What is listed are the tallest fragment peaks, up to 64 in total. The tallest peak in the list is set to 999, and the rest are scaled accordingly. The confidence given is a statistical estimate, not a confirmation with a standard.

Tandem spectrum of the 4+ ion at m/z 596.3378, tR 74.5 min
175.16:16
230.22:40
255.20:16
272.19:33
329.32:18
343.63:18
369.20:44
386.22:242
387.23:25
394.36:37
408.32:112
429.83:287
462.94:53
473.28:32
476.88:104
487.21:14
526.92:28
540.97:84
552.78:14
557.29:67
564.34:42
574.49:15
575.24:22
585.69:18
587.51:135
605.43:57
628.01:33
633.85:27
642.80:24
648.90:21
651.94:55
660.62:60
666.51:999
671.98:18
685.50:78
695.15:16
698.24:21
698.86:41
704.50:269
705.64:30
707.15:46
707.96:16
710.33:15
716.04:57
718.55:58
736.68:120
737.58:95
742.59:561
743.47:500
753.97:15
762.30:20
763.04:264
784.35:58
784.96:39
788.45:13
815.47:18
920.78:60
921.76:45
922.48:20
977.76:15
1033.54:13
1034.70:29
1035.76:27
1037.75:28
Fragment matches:
272.19 → y2
369.20 → y3-NH3
386.22 → y3
387.23 → y3 isotope
408.32 → b3^2+
429.83 → y5^2+
476.88 → b4^2+
540.97 → b5^2+
587.51 → y8^2+
605.43 → b6^2+
648.90 → b7^2+
651.94 → y9^2+
666.51 → b11^3+
704.50 → b12^3+
716.04 → y10^2+
763.04 → b9^2+
784.35 → y11^2+
Proposed sequence: (+229.16)-VK(+229.16)EHQESLDK(+229.16)DNPR (99%)
Calculated mass: 2381.3272 Da | Explained intensity: 53% | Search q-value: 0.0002 | From protein: Cytochrome P450 2C11 (Cyp2c11, P08683) | Taxon: Rattus norvegicus | Neutral mass: 2381.322 Da | Stretches of unproven order: V1-E3, L8-D9, K10-D11, P13-R14

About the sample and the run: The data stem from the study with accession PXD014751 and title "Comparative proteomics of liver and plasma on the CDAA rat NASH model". This sample is of Rattus norvegicus origin. Recorded for this sample: strain: Han Wistar (RjHan:WI); time: 12 weeks on diet; diet: CDAA and CSAA animals mixed in one TMT plex. Protein digestion was performed with trypsin. Mass spectrometer Orbitrap Fusion Lumos, fragmentation CID. MS2 resolution: low (0.5 m/z tolerance).